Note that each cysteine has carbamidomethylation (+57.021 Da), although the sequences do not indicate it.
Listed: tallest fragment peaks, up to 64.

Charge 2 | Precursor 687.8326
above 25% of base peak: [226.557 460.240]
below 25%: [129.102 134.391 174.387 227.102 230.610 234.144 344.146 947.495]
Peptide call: IDDAIQCVPESK [very likely]
Modified residues: only the fixed ones; Formula: C57H95N15O22S; Theoretical neutral mass: 1373.6497 Da; Error: +0.7 ppm; Bond coverage: 3 of 11; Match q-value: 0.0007; Protein: T-complex protein 1 subunit alpha (FOMPIDRAFT_1021074, S8ELA9); Residues: 535-546; Order not fixed by the main ion series: I1-D3, A4-V8, P9-E10, S11-K12
Assigned peaks: 234.144 y2; 460.240 y4; 344.146 b3; 129.102 y1-H2O

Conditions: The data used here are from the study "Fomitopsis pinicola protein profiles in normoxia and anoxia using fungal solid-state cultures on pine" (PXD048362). The sample derives from Fomitopsis pinicola. Protease used: trypsin. The spectra were recorded on Orbitrap Exploris 480.